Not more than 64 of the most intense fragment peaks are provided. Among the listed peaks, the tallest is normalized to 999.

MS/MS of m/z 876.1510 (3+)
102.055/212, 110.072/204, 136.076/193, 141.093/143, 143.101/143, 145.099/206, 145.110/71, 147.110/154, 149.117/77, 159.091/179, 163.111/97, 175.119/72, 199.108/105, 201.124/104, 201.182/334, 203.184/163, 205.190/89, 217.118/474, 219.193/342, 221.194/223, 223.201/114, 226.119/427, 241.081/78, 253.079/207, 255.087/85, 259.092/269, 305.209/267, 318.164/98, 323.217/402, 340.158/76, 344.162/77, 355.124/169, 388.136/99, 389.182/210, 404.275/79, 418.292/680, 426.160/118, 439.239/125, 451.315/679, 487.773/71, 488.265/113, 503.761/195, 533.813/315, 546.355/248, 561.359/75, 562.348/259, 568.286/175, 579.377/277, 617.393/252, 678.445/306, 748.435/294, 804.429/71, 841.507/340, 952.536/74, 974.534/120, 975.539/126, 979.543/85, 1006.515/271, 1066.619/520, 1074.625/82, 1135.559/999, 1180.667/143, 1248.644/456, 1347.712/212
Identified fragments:
451.315: y1 +K[iTRAQ8plex]
579.377: y2 +Q
678.445: y3 +V
841.507: y4 +Y
1066.619: y6 +PQ
533.813: y6++
1180.667: y7 +N
418.292: b1 +[iTRAQ8plex]-L
546.355: b2 +Q
617.393: b3 +A
748.435: b4 +M
1006.515: b6 +EE
1135.559: b7 +E
1248.644: b8 +I
1347.712: b9 +V
562.348: y2-NH3
952.536: y5-NH3
226.119: int(PQ)
241.081: int(EE-H2O)
259.092: int(EE)
388.136: int(EEE)
389.182: int(PQY)
102.055: imm. E
136.076: imm. Y
Putative peptide: [iTRAQ8plex]-LQAMEEEIVVNPQYVQK[iTRAQ8plex] (confidence 99%)
Chemical formula: C103[13C]14H192N28[15N]2O35S; Calculated monoisotopic mass: 2625.4297 Da; Matched intensity: 56%; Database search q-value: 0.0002; Species: Penaeus vannamei

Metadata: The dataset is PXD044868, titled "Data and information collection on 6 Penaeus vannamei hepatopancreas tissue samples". The sample is from Penaeus vannamei. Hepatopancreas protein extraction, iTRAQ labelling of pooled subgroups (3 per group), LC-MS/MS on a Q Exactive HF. Sample details: material: hepatopancreas; treatment: white spot syndrome virus infection; time: 12 h post infection. Protease: trypsin. Recorded on Q Exactive HF.